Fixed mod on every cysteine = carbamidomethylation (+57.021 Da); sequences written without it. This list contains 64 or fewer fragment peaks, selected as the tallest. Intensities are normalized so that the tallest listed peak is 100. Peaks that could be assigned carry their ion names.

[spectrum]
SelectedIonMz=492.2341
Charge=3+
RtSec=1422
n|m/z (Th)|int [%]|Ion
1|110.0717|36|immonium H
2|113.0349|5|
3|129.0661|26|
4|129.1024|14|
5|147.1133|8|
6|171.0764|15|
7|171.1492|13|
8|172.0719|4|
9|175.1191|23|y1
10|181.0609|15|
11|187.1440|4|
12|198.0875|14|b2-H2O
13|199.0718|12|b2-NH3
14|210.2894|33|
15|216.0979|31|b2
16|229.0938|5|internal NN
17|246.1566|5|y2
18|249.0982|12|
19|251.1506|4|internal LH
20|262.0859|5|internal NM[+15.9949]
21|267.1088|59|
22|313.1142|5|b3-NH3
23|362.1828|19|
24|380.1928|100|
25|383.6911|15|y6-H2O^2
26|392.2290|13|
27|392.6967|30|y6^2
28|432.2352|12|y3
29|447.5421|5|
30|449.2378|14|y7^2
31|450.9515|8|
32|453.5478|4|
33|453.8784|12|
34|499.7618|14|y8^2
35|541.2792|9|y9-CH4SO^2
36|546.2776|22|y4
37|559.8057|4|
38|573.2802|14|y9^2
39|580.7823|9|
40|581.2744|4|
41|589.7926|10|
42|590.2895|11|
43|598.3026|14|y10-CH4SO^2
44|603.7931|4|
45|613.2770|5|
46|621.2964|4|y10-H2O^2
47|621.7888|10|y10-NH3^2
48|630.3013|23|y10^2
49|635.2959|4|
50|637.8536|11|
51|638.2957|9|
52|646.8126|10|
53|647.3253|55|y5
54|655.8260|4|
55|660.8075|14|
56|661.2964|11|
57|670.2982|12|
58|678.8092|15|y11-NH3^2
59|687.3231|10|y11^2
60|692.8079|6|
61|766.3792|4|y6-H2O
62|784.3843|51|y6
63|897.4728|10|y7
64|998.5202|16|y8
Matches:
- TNNM[+15.9949]TLHTNWAR, 0.99
Modifications: oxidation on M4
Molecular formula: C61H95N21O20S
Monoisotopic mass: 1473.6783 Da
Explained intensity: 49%
Observed mass: 1473.680 Da
Residues the ladder does not order: none

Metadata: Sample organism: Cupriavidus necator H16. The sample was digested using trypsin. Data were collected with HCD fragmentation on Q Exactive HF.